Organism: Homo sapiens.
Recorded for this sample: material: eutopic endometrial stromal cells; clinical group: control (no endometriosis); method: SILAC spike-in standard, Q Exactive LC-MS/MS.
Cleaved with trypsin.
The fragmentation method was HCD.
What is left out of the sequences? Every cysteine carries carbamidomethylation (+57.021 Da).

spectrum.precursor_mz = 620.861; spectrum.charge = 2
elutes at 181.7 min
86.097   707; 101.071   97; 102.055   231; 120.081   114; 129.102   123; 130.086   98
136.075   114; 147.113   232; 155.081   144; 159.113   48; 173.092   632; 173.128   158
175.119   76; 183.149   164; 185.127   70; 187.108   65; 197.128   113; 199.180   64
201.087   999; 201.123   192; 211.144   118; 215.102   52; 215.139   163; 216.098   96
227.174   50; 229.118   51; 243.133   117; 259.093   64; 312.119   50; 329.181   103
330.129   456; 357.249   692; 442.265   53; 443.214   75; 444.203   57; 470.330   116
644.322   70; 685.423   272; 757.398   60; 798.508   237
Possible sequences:
#1 AQ[Deamidated]EILSQLPIK | very strong, 99%
Mods: deamidation on Q2
Monoisotopic mass: 1239.7075 Da
Matched intensity: 86%
Bond coverage: 7 of 10
Measured neutral mass: 1239.707 Da
Fragment ions: Imm-L/I 86.097, Imm-Q 101.071, Imm-E 102.055, y1-H2O 129.102, y1-NH3 130.086, y1 147.113, a2 173.092, internal LS-CO 173.128, internal LP-CO 183.149, internal IL-CO 199.180, b2 201.087, internal LS 201.123, internal LP 211.144, internal EI-CO 215.139, internal SQ 216.098, internal IL 227.174, internal EI 243.133, internal Q[Deamidated]E 259.093, b3-H2O 312.119, internal LSQ 329.181, b3 330.129, y3 357.249, internal ILSQ 442.265, b4 443.214, y4 470.330, y6 685.423, y7 798.508